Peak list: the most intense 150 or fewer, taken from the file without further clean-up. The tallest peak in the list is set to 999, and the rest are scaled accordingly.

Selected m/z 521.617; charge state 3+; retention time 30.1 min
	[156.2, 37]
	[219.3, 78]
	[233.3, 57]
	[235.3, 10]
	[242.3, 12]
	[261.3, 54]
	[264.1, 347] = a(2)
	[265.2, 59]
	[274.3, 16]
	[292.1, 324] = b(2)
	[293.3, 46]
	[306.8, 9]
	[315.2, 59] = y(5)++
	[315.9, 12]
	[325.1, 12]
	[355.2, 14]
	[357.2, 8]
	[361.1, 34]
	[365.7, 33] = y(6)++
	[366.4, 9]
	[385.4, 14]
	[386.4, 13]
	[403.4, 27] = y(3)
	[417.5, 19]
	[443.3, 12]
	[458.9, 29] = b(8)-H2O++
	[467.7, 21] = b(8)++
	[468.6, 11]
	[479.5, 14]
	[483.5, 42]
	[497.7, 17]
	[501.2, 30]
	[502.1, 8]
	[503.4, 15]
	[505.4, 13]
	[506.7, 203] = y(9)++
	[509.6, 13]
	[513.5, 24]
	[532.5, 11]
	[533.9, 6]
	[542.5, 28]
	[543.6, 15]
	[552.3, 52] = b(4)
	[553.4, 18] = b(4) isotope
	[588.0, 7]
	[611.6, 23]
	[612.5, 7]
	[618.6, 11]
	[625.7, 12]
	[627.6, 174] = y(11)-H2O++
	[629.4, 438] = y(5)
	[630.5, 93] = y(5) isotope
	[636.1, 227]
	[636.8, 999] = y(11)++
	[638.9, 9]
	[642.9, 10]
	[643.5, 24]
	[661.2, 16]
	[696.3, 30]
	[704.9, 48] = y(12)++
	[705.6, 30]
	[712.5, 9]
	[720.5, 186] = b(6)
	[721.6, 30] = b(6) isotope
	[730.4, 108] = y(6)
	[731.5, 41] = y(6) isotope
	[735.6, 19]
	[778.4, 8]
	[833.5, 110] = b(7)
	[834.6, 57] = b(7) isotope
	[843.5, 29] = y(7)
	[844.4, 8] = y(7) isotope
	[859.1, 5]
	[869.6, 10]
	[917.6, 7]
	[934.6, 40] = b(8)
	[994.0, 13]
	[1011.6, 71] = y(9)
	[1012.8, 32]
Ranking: {"[Carbamidomethyl]-PHPYPALTPEQKK": "80%", "PH[Carbamidomethyl]PYPALTPEQKK": "5%"}
Measured neutral mass: 1561.829 Da

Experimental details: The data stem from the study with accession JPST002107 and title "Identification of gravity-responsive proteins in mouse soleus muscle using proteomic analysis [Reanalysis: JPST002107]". This one is from Mus musculus. Conditions of this sample: strain: C57BL/6J; material: soleus muscle; treatment: spaceflight. The sample was digested using trypsin. Data were collected on LTQ Orbitrap Elite. Fragment masses are of low resolution, good to about 0.5 m/z.